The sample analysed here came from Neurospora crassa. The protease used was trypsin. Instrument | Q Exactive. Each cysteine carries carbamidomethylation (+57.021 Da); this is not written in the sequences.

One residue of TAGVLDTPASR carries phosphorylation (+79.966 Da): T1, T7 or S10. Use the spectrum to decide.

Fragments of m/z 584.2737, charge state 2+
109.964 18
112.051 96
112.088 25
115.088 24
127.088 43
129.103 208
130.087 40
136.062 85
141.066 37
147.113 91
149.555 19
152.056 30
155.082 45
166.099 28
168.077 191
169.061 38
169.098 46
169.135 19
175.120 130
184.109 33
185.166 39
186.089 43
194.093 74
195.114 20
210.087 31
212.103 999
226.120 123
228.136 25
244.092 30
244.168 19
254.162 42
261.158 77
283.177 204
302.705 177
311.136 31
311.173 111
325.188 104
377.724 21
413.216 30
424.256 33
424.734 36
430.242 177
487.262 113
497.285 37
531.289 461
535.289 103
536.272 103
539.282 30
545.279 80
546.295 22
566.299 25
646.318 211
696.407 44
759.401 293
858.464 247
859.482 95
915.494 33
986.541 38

The site is T1, and the peptide is written T[+79.9663]AGVLDTPASR. Ion evidence (y5 at 531.289, y7 at 759.401 and y8 at 858.464) fits T1, not T7. Checked against y5 at 531.289, y7 at 759.401 and y8 at 858.464: T1 fits, no fit for S10.

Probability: 99%
Matched peaks: 175.120 -> y1, 430.242 -> y4, 531.289 -> y5, 646.318 -> y6, 759.401 -> y7, 858.464 -> y8, 915.494 -> y9, 986.541 -> y10, 413.216 -> y4-NH3, 155.082 -> b2-H3PO4, 212.103 -> b3-H3PO4, 311.173 -> b4-H3PO4, 424.256 -> b5-H3PO4, 539.282 -> b6-H3PO4, 535.289 -> precursor-H3PO4++, 169.098 -> int(PA), 228.136 -> int(AGV), 112.088 -> R-NH3 immonium